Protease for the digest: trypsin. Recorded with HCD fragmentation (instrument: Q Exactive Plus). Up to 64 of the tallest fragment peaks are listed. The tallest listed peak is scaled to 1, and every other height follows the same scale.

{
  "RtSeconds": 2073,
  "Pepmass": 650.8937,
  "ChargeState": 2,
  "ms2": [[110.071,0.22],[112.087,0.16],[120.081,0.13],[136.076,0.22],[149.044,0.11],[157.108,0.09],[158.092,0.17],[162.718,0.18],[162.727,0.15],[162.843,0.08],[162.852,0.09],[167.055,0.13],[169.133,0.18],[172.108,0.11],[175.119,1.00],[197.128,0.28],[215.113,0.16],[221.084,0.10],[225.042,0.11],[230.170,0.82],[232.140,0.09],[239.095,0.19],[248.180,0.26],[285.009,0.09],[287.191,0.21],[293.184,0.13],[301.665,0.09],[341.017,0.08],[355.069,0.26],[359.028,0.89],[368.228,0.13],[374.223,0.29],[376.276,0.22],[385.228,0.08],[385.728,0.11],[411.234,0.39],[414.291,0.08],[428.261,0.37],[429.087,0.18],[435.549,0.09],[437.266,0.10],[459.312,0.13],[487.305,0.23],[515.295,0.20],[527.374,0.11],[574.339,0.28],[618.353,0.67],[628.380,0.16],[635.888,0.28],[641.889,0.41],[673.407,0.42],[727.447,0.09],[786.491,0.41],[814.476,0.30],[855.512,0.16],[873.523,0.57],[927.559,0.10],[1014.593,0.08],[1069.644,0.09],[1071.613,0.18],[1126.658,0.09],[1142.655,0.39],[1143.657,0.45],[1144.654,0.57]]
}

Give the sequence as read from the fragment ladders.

The precursor sits at m/z 650.8937 with charge 2+, so the neutral mass is 1299.773 Da.

y series, C-terminal end first, starting from the mass of water plus a proton (19.018):
y1 175.119: +156.101 = R
y2 232.140: +57.021 = G
y4 428.261: +196.121 = a gap, perhaps P + V
y5 515.295: +87.034 = S
y6 628.380: +113.085 = L/I
y7 727.447: +99.067 = V
y8 814.476: +87.029 = S
y9 927.559: +113.083 = L/I
y10 1014.593: +87.034 = S
Last y -> MH+ (whole peptide): 286.19 = G with the terminal +229.16

b series (read from the N-terminus; start 1.007, a proton):
b1 287.191: +286.184 = G with the terminal +229.16
b2 374.223: +87.032 = S
b3 487.305: +113.082 = L/I
b4 574.339: +87.034 = S
b5 673.407: +99.068 = V
b6 786.491: +113.084 = L/I
b7 873.523: +87.032 = S
b9 1069.644: +196.121 = a gap, perhaps P + V
b10 1126.658: +57.014 = G
The last b ion falls 156.11 short of MH+ minus water, which corresponds to R

Result: [TMT6plex]-GSLSVLS[196.121]GR, incomplete where a mass is shown. L stands for leucine or isoleucine, which have the same mass.

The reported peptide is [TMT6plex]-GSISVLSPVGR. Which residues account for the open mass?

PV accounts for the 196.121 gap (calc. 196.121).
Calculated mass 1299.771 Da; observed 1299.773 Da.

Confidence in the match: 99%
Assignments:
112.087 Imm-R-NH3
157.108 y1-H2O
158.092 y1-NH3
169.133 int PV-CO
175.119 y1
197.128 int PV
215.113 y2-NH3
230.170 cleaved tag
232.140 y2
287.191 b1
374.223 b2
411.234 y4-NH3
428.261 y4
459.312 a3
487.305 b3
515.295 y5
574.339 b4
628.380 y6
641.889 prec-H2O²⁺
673.407 b5
727.447 y7
786.491 b6
814.476 y8
855.512 b7-H2O
873.523 b7
927.559 y9
1014.593 y10
1069.644 b9
1126.658 b10